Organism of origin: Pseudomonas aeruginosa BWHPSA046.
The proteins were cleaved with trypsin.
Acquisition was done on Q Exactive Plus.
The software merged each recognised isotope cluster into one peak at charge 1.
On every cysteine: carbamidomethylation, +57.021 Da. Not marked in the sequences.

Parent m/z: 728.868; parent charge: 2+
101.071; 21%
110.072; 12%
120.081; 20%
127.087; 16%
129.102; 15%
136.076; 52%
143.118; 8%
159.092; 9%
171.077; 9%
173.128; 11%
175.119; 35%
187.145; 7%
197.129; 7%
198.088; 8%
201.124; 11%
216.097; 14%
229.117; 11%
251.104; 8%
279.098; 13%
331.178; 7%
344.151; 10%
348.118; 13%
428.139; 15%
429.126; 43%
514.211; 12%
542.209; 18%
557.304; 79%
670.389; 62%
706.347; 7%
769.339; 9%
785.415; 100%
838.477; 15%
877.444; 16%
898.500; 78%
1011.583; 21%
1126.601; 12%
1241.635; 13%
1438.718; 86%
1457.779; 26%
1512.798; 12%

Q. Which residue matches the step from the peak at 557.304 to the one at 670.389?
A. The two peaks differ by 113.085; this matches leucine or isoleucine (L/I), residue mass 113.084.

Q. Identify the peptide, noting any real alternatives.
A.
1. QSDDLLDLPVADR (very high, 99%)

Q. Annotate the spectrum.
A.
- 101.071: a1
- 175.119: y1
- 197.129: internal PV
- 198.088: b2-H2O
- 201.124: internal DL-CO
- 216.097: b2
- 229.117: internal DL
- 428.139: b4-H2O
- 429.126: b4-NH3
- 542.209: b5-NH3
- 557.304: y5
- 670.389: y6
- 769.339: b7-H2O
- 785.415: y7
- 898.500: y8
- 1011.583: y9
- 1126.601: y10
- 1241.635: y11

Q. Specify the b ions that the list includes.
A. b2.

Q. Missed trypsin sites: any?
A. None.